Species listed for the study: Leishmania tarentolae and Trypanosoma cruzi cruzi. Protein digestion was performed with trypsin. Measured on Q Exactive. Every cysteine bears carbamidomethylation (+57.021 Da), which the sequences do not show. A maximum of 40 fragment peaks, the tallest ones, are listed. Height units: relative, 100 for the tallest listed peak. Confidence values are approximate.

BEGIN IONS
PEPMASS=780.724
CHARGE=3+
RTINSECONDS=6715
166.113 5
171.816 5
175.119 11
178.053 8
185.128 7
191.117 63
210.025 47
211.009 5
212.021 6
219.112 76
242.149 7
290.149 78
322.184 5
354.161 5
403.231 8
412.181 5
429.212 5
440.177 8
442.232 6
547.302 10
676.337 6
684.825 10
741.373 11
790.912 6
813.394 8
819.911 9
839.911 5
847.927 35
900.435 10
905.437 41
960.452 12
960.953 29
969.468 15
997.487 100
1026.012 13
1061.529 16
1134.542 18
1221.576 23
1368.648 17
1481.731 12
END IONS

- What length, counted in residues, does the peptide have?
  21 residues in total.

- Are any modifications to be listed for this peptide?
  Nope.

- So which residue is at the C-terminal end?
  Arginine, written R.

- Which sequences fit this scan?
  - AFALQDGGVLFSHPSHEQIMR (99%)

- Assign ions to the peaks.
    175.12 y1
  185.13 int AL
  191.12 a2
  219.11 b2
  242.15 int LQ
  290.15 b3
  403.23 b4
  547.30 y4
  676.34 y5
  684.83 y11^2
  741.37 y12^2
  790.91 y13^2
  813.39 y6
  847.93 y15^2
  900.44 y7
  905.44 y16^2
  960.45 y17-18^2
  960.95 y17-17^2
  969.47 y17^2
  997.49 y8
  1026.01 y18^2
  1061.53 y19^2
  1134.54 y9
  1221.58 y10
  1368.65 y11
  1481.73 y12

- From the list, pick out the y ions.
  y1, y4, y5, y6, y7, y8, y9, y10, y11, y12, y13, y15, y16, y17, y18 and y19.

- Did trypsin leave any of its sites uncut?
  The peptide contains none.

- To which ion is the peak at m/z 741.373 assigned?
  m/z 741.373 is y12^2: the last 12 residues (LFSHPSHEQIMR), charge 2+.

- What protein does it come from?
  Uncharacterized protein (C3747_76g217, A0A2V2WP94, Trypanosoma cruzi), residues 89 to 109; it is shared, with other genes numbering 2.